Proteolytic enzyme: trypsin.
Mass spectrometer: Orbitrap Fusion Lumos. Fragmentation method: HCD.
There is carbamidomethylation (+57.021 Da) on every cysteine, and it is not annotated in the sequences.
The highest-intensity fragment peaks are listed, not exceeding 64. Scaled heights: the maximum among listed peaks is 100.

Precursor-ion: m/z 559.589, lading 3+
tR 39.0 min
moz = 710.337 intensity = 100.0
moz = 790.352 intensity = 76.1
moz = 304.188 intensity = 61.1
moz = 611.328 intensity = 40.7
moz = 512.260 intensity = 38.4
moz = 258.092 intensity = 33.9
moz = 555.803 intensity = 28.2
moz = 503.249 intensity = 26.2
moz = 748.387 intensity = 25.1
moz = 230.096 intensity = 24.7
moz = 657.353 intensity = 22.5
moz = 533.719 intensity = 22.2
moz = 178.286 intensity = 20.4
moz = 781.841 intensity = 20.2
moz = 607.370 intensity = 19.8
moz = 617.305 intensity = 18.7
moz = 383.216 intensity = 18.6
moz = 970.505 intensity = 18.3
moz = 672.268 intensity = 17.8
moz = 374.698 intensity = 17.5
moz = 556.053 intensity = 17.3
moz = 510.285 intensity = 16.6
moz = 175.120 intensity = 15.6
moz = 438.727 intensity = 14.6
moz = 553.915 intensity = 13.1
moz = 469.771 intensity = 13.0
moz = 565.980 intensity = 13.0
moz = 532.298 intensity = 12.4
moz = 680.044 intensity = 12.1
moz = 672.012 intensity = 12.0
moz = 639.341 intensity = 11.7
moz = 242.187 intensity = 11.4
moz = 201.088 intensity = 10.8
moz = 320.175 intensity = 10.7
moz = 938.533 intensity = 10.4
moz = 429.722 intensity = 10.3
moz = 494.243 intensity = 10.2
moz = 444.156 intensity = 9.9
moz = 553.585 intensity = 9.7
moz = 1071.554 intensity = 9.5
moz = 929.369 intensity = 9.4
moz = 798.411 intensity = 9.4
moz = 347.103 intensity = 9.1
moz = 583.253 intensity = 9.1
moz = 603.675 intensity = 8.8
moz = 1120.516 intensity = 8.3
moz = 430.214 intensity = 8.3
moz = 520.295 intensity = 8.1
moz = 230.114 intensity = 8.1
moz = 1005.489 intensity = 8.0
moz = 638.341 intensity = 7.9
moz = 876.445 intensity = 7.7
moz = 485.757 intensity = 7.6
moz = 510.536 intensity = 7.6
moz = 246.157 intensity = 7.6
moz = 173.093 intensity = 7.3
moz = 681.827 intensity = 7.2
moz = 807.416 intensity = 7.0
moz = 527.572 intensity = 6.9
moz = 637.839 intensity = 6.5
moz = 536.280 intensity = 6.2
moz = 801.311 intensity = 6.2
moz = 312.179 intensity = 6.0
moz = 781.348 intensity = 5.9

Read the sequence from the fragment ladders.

The neutral mass of the precursor (m/z 559.589, 3+) is 1675.745 Da.

With water plus a proton (19.018) as the starting point, the y ladder from the C-terminus reads:
y1 175.120: +156.102 = R
y2 246.157: +71.037 = A
y3 383.216: +137.059 = H
y4 512.260: +129.044 = E
y5 611.328: +99.068 = V
y6 748.387: +137.059 = H
y7 876.445: +128.058 = Q
y8 1005.489: +129.044 = E
y9 1120.516: +115.027 = D
MH+ - last y ion: 556.24 = residues not identified by this step

Beginning at a proton (1.007), read the b ions from the N-terminus:
b2 258.092: +257.085 = a gap that may be C(+57.02) + P, or E + Q (this step gives no order)
b 444.156: +186.064 = a gap that may be W, or A + D, or E + G (this step gives no order)
b 672.268: +228.112 = a gap that may be D + L/I, or E + V, or M + P (this step gives no order)
b 801.311: +129.043 = E
b 929.369: +128.058 = Q

b 444.156 plus y 1120.516 differs from the neutral mass plus two protons by 113.09 = L/I

What the steps support is [257.085][186.064]LDEQHVEHAR; they leave the rest open. Read L as L or I.

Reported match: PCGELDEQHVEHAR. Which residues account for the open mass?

257.085 Da is PC(cam), whose residues add up to 257.083.
186.064 Da is GE, whose residues add up to 186.064.
Total: 1675.737 Da calculated, 1675.745 Da from the precursor.

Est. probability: 99%
Fragment annotation: 175.120 [y1] | 230.096 [a2] | 246.157 [y2] | 258.092 [b2] | 347.103 [CGE internal] | 374.698 [y6 2+] | 383.216 [y3] | 429.722 [y7-H2O 2+] | 430.214 [y7-NH3 2+] | 438.727 [y7 2+] | 444.156 [b4] | 494.243 [y4-H2O] | 503.249 [y8 2+] | 512.260 [y4] | 533.719 [b9 2+] | 553.585 [p-H2O 3+] | 553.915 [p-NH3 3+] | 583.253 [b10 2+] | 611.328 [y5] | 617.305 [y10 2+] | 672.268 [b6] | 681.827 [y11 2+] | 710.337 [y12 2+] | 748.387 [y6] | 781.348 [y13-H2O 2+] | 781.841 [y13-NH3 2+] | 790.352 [y13 2+] | 801.311 [b7] | 876.445 [y7] | 929.369 [b8] | 1005.489 [y8] | 1120.516 [y9]